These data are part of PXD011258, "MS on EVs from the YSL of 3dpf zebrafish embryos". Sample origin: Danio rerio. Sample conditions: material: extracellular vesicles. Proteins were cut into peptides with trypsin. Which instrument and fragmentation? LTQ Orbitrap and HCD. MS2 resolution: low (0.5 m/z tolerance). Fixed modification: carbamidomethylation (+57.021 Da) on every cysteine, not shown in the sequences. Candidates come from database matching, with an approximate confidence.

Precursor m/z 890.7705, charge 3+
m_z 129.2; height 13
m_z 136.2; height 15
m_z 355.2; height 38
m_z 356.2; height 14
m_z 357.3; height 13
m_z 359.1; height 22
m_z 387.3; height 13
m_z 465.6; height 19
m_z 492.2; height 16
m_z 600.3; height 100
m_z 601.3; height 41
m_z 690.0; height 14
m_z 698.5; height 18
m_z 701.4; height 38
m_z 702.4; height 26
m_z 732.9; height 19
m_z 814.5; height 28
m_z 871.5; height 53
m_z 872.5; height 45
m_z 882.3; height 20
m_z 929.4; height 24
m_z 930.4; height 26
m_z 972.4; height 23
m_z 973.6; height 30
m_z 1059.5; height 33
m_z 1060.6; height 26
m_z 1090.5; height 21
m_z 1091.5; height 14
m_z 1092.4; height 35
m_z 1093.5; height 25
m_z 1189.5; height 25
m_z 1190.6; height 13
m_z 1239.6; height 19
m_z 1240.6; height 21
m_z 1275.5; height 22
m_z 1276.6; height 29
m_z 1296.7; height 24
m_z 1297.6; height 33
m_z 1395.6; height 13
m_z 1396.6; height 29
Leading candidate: KETPECLAYFGVSESTGLTPEQVK, probability 99%
Formula: C117H184N28O41S | Calculated monoisotopic mass: 2669.2894 Da | Mass error: +0.1 ppm | Bonds covered: 10 of 23 | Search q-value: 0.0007 | From protein: Calcium-transporting ATPase (atp2a1, Q642Z0) | Precursor neutral mass: 2669.290 Da | Termini: one end was not made by the enzyme | Residues whose order the peaks leave open: K1-T3, P4-A8, G11-V12, S13-E14, T16-G17, P20-K24
Explained peaks:
600.3 → y(5)
701.4 → y(6)
814.5 → y(7)
972.4 → y(9)
1059.5 → y(10)
1275.5 → y(12)
359.1 → b(3)
929.4 → b(8)
1092.4 → b(9)
1239.6 → b(10)
1395.6 → b(12)
698.5 → b(12)^2
732.9 → b(13)-H2O^2
871.5 → y(8) or y(16)^2
136.2 → Imm-Y
601.3 → y(5) isotope
1060.6 → y(10) isotope
1093.5 → b(9) isotope